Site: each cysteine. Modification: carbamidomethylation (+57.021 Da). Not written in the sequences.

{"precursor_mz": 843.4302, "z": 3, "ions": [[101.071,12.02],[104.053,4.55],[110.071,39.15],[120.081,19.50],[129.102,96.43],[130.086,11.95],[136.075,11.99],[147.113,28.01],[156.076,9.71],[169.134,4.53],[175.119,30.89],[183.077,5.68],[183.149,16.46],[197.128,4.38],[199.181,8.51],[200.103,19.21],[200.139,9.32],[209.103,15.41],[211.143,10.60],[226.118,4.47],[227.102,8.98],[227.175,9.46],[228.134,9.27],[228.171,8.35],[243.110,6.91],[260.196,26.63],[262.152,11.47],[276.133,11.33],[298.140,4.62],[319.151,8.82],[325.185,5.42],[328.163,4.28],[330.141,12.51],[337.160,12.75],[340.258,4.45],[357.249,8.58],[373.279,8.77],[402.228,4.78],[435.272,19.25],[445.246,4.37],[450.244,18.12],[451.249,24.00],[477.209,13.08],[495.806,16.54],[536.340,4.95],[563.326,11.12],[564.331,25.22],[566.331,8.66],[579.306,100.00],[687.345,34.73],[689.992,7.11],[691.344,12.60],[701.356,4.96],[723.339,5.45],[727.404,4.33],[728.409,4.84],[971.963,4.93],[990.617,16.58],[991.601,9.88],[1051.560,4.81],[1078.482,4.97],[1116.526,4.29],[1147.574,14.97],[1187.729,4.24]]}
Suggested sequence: KVNLMDASGAEHKAEDDTATAILK
Conf.: very likely, 90%
Formula: C106H178N30O39S; Monoisotopic mass: 2527.2588 Da; Error: +3.9 ppm; Cleavages seen: 8 of 23; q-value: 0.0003; Protein: Cell division control protein Cdc48 (NCU00018, U9W4Q2); Taxon: Neurospora crassa; Neutral mass: 2527.269 Da
Explained peaks: M immonium (104.053); H immonium (110.071); y1-H2O (129.102); y1-NH3 (130.086); y1 (147.113); b2-NH3 (211.143); b2 (228.171); y2 (260.196); b3-NH3 (325.185); y3 (373.279); b13^2+ (691.344); b6 (701.356); y19^2+ (971.963); b21^2+ (1078.482); b11 (1116.526); y11 (1147.574)

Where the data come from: Source organism: Neurospora crassa. Conditions of this sample: strain: FGSC 2489; genotype: wild type; medium: Vogel's salts, pre-grown on 2% sucrose; treatment: glucomannodextrins; dose: 2 mM; time: 2 minute. Digestion protease: trypsin. The mass spectrometer was Q Exactive.